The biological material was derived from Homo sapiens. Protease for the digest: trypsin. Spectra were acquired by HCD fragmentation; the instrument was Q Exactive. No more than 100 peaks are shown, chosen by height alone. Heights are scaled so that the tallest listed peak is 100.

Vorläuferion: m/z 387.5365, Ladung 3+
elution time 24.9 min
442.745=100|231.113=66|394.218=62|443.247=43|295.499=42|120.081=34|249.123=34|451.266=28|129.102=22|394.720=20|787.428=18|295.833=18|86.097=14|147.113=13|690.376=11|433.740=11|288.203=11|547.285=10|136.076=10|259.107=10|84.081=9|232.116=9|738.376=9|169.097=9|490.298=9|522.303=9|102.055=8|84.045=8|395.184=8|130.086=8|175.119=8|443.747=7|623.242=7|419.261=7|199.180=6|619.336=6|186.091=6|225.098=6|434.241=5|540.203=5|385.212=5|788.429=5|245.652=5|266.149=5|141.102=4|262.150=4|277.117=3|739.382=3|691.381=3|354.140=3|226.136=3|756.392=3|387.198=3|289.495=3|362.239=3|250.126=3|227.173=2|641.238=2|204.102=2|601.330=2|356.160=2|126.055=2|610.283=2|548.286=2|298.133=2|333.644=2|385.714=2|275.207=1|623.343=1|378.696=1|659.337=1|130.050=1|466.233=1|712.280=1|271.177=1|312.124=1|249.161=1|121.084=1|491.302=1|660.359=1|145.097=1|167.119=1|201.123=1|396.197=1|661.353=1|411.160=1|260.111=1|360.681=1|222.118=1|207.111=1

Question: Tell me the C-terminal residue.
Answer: Residue: lysine (K).

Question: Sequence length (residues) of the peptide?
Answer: Length: 11 residues.

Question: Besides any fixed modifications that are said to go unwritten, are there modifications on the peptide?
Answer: Modifications to report: none.

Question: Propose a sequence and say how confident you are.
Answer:
1) EFPPAEAGSKK (prob. 99%)

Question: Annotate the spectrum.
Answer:
84.045	Imm-E-H2O
84.081	Imm-K-NH3
102.055	a1
120.081	Imm-F
121.084	Imm-F M+1
129.102	y1-H2O
130.086	y1-NH3
141.102	int(PA-CO)
147.113	y1
169.097	int(PA)
245.652	y5++
249.123	a2
250.126	a2 M+1
259.107	b2-H2O
260.111	b2-H2O M+1
266.149	int(PPA)
275.207	y2
277.117	b2
295.499	y9+++
295.833	y9+++ M+1
356.160	b3-H2O
362.239	y3
385.212	y8-H2O++
385.714	y8-H2O++ M+1
394.218	y8++
394.720	y8++ M+1
419.261	y4
433.740	y9-H2O++
434.241	y9-H2O++ M+1
442.745	y9++
443.247	y9++ M+1
443.747	y9++ M+2
490.298	y5
491.302	y5 M+1
601.330	y6-H2O
619.336	y6
690.376	y7
691.381	y7 M+1
787.428	y8
788.429	y8 M+1